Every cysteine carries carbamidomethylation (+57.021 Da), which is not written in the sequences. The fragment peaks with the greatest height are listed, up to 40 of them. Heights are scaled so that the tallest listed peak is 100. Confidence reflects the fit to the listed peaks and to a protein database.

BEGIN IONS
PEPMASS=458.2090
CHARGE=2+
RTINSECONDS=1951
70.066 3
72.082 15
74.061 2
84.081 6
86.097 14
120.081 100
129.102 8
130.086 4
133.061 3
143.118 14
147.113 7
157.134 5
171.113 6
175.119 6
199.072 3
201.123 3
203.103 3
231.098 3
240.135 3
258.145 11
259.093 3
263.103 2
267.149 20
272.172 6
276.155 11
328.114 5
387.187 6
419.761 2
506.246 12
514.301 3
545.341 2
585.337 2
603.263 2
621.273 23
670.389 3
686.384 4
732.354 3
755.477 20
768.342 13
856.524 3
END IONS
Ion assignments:
mz,ion
147.113,y1 +K
276.155,y2 +E
506.246,y4 +TE
621.273,y5 +D
768.342,y6 +F
129.102,y1-H2O
130.086,y1-NH3
258.145,y2-H2O
387.187,y3-H2O
603.263,y5-H2O
267.149,a2
203.103,int. TE-CO
231.098,int. TE
259.093,int. EE
263.103,int. FD
74.061,imm T
84.081,imm K-NH3
120.081,imm F
Possible sequences:
* FFDTEEK 99%
Mods: none
Molecular formula: C42H58N8O15
Calculated mass: 914.4022 Da
Bonds covered: 5 of 6
Protein: Transcription elongation factor GreA (greA, A0A0B7GV08)
Location: 725-731
Order not shown by the fragments: T4-E5

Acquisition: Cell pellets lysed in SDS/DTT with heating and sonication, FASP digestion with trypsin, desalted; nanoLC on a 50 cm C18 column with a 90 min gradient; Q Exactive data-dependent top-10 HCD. Sample details: organism: Treponema phagedenis; material: cell pellet. The proteins were cleaved with trypsin. Run on Q Exactive.